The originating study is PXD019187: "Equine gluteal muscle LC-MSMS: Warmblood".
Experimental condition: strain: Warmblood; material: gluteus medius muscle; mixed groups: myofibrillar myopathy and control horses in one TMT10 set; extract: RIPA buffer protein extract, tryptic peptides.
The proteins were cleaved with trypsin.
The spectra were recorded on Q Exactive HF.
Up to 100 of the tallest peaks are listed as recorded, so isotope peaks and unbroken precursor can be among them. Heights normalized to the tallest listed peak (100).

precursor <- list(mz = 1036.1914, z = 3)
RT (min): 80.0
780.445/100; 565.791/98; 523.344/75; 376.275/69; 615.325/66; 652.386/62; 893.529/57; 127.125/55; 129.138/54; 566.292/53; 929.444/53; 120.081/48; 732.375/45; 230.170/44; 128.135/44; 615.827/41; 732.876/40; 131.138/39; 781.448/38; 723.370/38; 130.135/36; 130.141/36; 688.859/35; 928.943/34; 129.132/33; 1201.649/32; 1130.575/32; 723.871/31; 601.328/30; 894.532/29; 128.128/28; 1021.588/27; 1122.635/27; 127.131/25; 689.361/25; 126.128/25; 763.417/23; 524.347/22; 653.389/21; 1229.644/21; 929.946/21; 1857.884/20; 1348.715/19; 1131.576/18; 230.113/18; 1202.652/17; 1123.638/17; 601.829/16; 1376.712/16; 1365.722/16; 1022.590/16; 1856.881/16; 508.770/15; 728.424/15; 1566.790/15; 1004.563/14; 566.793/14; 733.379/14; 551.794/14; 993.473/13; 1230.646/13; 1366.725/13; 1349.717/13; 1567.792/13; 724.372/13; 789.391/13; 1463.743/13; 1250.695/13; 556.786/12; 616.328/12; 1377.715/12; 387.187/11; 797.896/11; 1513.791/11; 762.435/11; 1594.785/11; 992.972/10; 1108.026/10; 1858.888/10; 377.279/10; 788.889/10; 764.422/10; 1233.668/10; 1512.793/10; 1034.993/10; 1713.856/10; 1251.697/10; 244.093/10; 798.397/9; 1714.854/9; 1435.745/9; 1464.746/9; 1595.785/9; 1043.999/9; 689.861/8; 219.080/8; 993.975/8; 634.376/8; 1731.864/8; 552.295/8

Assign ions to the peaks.
780.445 y4
565.791 b10²⁺
523.344 y2
376.275 y1
615.325 b11²⁺
652.386 y3
893.529 y5
127.125 tag reporter
129.138 tag reporter
566.292 b10²⁺ isotope
929.444 b16²⁺ isotope
120.081 F immonium
732.375 b13²⁺
230.170 cleaved tag
128.135 tag reporter
615.827 b11²⁺ isotope
732.876 b13²⁺ isotope
131.138 tag reporter
781.448 y4 isotope
723.370 b13-H2O²⁺
130.135 tag reporter
130.141 tag reporter
688.859 b12²⁺
928.943 b16²⁺
129.132 tag reporter
1201.649 a11
1130.575 b10
723.871 b13-H2O²⁺ isotope
894.532 y5 isotope
128.128 tag reporter
1021.588 y6
1122.635 y7
127.131 tag reporter
689.361 b12²⁺ isotope
126.128 tag reporter
763.417 y4-NH3
524.347 y2 isotope
653.389 y3 isotope
1229.644 b11
929.946 b16²⁺ 2nd isotope
1857.884 b16 isotope
1348.715 a12
1131.576 b10 isotope
230.113 QT internal
1202.652 a11 isotope
1123.638 y7 isotope
1376.712 b12
1365.722 y9
1022.590 y6 isotope
1856.881 b16
508.770 b9²⁺
728.424 b5
1566.790 a14
1004.563 y6-NH3
566.793 b10²⁺ 2nd isotope
733.379 b13²⁺ 2nd isotope
993.473 b17²⁺ isotope
1230.646 b11 isotope
1366.725 y9 isotope
1349.717 a12 isotope
1567.792 a14 isotope
724.372 b13-H2O²⁺ 2nd isotope
789.391 b14-H2O²⁺ isotope
1463.743 b13
1250.695 y8
556.786 b10-H2O²⁺
616.328 b11²⁺ 2nd isotope
1377.715 b12 isotope
797.896 b14²⁺
1513.791 y10 isotope
762.435 y4-H2O
1594.785 b14
992.972 b17²⁺
1858.888 b16 2nd isotope
377.279 y1 isotope
788.889 b14-H2O²⁺
764.422 y4-NH3 isotope
1233.668 y8-NH3
1512.793 y10
1251.697 y8 isotope
244.093 DQ internal
798.397 b14²⁺ isotope
1435.745 a13
1464.746 b13 isotope
1595.785 b14 isotope
689.861 b12²⁺ 2nd isotope
219.080 SM internal
993.975 b17²⁺ 2nd isotope
634.376 y3-H2O

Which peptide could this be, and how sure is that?
1. [+229.1629]-RAAAEGGSSNVFSMFDQTQIQEFK[+229.1629] - 0.99